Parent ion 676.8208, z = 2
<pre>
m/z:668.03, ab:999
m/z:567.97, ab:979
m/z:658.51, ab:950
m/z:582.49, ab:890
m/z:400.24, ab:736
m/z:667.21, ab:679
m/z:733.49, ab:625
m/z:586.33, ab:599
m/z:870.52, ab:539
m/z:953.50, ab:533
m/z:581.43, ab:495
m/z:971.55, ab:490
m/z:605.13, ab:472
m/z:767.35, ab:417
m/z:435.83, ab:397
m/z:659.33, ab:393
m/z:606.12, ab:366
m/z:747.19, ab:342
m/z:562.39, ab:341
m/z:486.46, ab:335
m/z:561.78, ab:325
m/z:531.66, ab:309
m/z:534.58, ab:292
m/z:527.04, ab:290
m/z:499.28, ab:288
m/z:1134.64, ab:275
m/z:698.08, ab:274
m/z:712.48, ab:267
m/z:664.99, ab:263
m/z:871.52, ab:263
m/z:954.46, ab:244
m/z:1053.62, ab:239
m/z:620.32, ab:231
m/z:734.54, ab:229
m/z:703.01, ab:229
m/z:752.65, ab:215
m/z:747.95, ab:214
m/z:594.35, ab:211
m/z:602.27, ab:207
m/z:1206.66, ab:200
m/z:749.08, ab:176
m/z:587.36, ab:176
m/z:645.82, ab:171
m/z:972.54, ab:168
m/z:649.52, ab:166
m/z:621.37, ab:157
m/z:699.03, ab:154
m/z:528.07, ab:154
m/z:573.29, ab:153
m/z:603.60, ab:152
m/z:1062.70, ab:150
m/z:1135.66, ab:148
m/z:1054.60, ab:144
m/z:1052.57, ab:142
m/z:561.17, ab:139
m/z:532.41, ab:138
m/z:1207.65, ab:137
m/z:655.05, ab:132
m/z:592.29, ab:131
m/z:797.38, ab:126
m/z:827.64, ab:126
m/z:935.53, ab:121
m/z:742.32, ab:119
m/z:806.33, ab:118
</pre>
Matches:
1. SMYTHFWPGVK - 0.99
Modifications: none
Theoretical neutral mass: 1351.6383 Da
Explained intensity: 45%
Cleavages seen: 7 of 10
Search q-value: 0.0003
Protein: Uncharacterized protein (CHLRE_09g391282v5, A0A2K3DE62)
Residues: 240-250
Taxon: Chlamydomonas reinhardtii
Order not fixed by the main ion series: S1-M2, P8-V10
Fragment ions: y4 400.24; y7^2+ 435.83; y8^2+ 486.46; y9^2+ 567.97; y5 586.33; y5 M+1 587.36; a5 592.29; b5-H2O 602.27; b5 620.32; parent-H2O^2+ 668.03; y6 733.49; y6 M+1 734.54; b6 767.35; y7 870.52; y7 M+1 871.52; b7 953.50; b7 M+1 954.46; y8 971.55; y8 M+1 972.54; y9 1134.64; y9 M+1 1135.66; b10 1206.66; b10 M+1 1207.65

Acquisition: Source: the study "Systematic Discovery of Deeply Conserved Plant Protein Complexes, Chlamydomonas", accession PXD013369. The sample under study is from Chlamydomonas reinhardtii. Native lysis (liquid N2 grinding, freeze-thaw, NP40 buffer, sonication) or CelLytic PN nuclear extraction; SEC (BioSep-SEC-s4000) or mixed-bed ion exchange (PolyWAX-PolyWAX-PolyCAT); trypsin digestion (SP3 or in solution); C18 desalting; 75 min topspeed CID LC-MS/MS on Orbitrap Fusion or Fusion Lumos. The sample: run type: fraction series; strain: UTEX 2337 (cell wall-less); material: whole cells; extract: nuclear extract (CelLytic PN kit); method: size exclusion fractionation (BioSep-SEC-s4000), Orbitrap Fusion; fraction: 34. Protein cleavage by trypsin. Low-resolution MS/MS; allow 0.5 m/z on fragment masses.